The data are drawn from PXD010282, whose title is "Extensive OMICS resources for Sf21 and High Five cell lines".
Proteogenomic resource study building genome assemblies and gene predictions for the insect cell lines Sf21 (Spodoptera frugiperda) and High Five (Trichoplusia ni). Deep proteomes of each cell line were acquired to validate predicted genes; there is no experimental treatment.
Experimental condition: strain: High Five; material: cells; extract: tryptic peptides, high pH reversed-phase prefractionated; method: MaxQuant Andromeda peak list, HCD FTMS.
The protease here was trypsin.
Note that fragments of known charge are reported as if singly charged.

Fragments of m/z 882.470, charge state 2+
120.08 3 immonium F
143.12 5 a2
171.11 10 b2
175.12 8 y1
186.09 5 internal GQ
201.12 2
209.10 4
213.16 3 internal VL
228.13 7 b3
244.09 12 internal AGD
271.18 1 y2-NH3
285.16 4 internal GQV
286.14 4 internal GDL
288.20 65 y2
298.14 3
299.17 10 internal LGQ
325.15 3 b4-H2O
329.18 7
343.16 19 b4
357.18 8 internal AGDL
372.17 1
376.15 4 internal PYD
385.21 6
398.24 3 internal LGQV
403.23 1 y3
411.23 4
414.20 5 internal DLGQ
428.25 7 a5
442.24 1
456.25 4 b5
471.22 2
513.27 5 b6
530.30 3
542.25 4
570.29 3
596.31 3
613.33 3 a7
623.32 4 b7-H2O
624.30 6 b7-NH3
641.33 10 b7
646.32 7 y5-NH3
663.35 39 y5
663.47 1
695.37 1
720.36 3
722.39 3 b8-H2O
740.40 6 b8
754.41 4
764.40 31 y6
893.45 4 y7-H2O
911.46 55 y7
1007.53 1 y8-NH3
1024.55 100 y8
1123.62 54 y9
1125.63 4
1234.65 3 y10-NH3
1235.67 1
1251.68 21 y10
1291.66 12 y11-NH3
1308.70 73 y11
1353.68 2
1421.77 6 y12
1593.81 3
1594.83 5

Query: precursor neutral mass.
Evaluating 2 × (m/z − 1.00728) gives 1762.925 Da.

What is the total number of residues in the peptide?
The peptide is 16 residues long.

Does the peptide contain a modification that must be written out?
Nope.

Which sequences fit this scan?
VAGDLGQVLFTPYDIR (90%); or VAGDLGQVLFTPYDLR (10%)